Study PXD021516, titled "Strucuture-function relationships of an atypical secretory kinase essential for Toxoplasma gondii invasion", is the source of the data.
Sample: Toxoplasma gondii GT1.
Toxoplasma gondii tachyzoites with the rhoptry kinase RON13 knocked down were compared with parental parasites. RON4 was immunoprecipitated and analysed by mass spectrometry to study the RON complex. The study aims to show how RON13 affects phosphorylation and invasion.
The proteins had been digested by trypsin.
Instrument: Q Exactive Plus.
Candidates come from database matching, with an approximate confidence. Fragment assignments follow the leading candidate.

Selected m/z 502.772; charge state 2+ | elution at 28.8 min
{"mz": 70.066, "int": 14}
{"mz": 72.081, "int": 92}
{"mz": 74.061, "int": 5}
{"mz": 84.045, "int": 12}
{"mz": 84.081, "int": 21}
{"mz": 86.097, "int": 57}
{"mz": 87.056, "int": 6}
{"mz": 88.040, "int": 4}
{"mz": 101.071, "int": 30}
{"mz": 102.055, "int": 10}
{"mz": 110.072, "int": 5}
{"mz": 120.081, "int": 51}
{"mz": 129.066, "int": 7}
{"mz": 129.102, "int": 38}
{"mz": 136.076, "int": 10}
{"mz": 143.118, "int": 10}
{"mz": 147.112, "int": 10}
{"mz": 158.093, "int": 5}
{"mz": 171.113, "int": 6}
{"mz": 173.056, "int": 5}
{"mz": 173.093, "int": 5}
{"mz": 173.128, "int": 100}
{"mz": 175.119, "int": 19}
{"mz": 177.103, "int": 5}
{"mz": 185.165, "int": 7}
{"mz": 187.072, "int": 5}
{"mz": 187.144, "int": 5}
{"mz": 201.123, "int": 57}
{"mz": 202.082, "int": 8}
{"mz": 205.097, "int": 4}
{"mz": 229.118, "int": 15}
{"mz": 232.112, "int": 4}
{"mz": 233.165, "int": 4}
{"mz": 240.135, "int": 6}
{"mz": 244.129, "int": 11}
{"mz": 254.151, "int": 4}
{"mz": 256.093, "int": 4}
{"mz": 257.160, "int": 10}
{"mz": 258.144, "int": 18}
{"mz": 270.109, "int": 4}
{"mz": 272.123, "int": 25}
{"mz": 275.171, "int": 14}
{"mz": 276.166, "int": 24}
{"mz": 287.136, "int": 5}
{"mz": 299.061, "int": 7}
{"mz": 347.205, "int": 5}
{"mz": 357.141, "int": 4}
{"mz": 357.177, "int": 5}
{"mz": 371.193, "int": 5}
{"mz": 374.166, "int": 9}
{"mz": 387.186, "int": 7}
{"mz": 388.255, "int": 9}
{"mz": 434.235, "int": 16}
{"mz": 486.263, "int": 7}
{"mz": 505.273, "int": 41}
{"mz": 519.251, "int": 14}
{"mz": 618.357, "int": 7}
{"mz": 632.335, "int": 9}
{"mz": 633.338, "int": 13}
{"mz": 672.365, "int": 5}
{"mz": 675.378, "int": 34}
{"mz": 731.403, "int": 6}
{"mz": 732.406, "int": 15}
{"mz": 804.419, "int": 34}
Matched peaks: 74.061 -> Imm-T | 84.045 -> Imm-E-H2O | 86.097 -> Imm-L/I | 102.055 -> Imm-E | 158.093 -> y1-NH3 | 173.128 -> a2 | 175.119 -> y1 | 201.123 -> b2 | 347.205 -> y3 | 371.193 -> EGIA internal | 387.186 -> b4 | 434.235 -> y4 | 505.273 -> y5 | 618.357 -> y6 | 675.378 -> y7 | 804.419 -> y8
Leading candidate: SLEGIASTAR (0.99)
Modifications: none | Molecular formula: C41H73N13O16 | Intensity explained: 41% | Cleavages seen: 7 of 9 | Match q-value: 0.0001 | Protein: Kelch repeat-containing protein (TGGT1_321420, A0A125YHQ0) | Taxon: Toxoplasma gondii | Stretches of unproven order: S1-L2, T8-A9